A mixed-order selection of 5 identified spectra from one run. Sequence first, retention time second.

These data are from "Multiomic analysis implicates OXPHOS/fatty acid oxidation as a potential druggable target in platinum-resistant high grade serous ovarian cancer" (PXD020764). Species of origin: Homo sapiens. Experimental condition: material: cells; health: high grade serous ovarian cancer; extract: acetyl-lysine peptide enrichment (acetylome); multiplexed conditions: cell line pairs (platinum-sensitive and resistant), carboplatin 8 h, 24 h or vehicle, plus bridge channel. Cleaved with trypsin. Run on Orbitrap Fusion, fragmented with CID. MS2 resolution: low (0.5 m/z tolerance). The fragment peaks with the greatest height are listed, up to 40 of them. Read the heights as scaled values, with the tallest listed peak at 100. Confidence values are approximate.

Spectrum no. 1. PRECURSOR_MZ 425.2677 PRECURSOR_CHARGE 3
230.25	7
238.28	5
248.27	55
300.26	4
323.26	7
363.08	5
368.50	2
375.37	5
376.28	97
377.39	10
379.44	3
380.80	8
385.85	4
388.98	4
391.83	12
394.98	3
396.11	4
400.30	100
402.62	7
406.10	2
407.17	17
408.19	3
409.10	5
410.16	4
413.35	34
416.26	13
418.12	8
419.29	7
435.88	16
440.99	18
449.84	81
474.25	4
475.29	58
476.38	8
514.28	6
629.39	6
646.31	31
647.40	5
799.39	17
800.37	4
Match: [TMT6plex]-GLNDK[Acetyl]VK[TMT6plex] (confidence 95%)
Assignments: y2^2 = 238.28, y3^2 = 323.26, y1 = 376.28, y1 13C = 377.39, y4^2 = 380.80, b2 or b5^2 = 400.30, b6-H2O^2 = 440.99, b6^2 = 449.84, y2 = 475.29, y2 13C = 476.38, b3 = 514.28, b4 = 629.39, b5 = 799.39, b5 13C = 800.37
Eluted at 38.3 min

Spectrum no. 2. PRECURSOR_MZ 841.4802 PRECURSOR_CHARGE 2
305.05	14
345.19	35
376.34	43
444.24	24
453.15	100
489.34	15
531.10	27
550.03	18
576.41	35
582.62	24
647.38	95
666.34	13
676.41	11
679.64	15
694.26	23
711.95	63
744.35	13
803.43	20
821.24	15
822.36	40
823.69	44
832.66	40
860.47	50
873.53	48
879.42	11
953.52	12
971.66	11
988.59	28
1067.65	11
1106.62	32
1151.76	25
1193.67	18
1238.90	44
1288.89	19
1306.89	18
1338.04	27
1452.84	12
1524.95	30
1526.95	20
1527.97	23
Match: [TMT6plex]-DVSYQGGK[Acetyl]SIK[TMT6plex] (confidence 99%)
Assignments: b1 = 345.19, y1 = 376.34, b2 = 444.24, y2 = 489.34, b3 = 531.10, y3 = 576.41, a4 = 666.34, b4-H2O = 676.41, b4 = 694.26, y5 = 803.43, b5 = 822.36, parent-H2O^2 = 832.66, y6 = 860.47, b6 = 879.42, y7-NH3 = 971.66, y7 = 988.59, b8 = 1106.62, y8 = 1151.76, b9 = 1193.67, y9 = 1238.90, b10 = 1306.89
Eluted at 45.4 min

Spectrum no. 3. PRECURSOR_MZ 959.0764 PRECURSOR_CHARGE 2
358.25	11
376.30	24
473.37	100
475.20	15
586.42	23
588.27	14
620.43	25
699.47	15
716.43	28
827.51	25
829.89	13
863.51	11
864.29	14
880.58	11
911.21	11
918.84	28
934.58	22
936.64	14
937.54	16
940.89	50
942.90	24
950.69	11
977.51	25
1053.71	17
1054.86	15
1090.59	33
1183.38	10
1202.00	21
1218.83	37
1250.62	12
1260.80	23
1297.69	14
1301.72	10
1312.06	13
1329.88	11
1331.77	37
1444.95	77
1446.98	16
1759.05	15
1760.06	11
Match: [TMT6plex]-NMLQFNLQILPK[TMT6plex] (confidence 99%)
Assignments: y1-H2O = 358.25, y1 = 376.30, y2 = 473.37, b2 = 475.20, y3 = 586.42, b3 = 588.27, y4 or b4-NH3 = 699.47, b4 = 716.43, y5 = 827.51, b5 = 863.51, y6 = 940.89, b6 = 977.51, b7 = 1090.59, y8 = 1202.00, b8 = 1218.83, y9 = 1329.88, b9 = 1331.77, b10 = 1444.95
Eluted at 141.8 min

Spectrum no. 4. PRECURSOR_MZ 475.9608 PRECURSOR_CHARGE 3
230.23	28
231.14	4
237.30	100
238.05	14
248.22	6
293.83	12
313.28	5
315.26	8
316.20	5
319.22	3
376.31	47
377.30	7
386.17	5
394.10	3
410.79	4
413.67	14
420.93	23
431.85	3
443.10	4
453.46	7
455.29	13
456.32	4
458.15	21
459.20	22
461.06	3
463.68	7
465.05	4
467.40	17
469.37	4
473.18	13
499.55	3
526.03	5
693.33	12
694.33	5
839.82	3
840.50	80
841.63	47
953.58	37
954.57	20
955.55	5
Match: [TMT6plex]-SPSEPLIPK[TMT6plex] (confidence 85%) / another sequence or form (confidence 15%)
Assignments: y2^2 = 237.30, y3^2 = 293.83, y1 = 376.31, y1 13C = 377.30, a2 = 386.17, b6^2 = 420.93, y2-H2O = 455.29, y2 or a3 = 473.18, b8^2 = 526.03, b6 = 840.50, b6 13C = 841.63, b7 = 953.58, b7 13C = 954.57
Eluted at 118.0 min

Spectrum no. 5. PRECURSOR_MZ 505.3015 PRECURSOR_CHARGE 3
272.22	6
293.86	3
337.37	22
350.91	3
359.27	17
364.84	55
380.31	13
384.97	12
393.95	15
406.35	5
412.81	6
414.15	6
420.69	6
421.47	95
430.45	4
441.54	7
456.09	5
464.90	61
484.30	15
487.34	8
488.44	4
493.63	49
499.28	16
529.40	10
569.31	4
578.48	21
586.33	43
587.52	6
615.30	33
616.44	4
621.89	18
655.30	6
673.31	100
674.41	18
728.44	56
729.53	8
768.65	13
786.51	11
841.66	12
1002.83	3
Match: [TMT6plex]-TVANLLSGK[Acetyl]SPR (confidence 99%)
Assignments: y2 = 272.22, y5^2 = 293.86, y6^2 = 337.37, y3 = 359.27, b5^2 = 364.84, y7-H2O^2 = 384.97, y7^2 = 393.95, b6^2 = 421.47, b2 = 430.45, b7^2 = 464.90, b8-H2O^2 or b3-NH3 = 484.30, b8^2 = 493.63, y4 = 529.40, b9^2 = 578.48, y5 = 586.33, y5 13C = 587.52, b4 = 615.30, b4 13C = 616.44, b10^2 = 621.89, y6-H2O = 655.30, y6 = 673.31, y6 13C = 674.41, b5 = 728.44, b5 13C = 729.53, y7 = 786.51, b6 = 841.66
Eluted at 68.9 min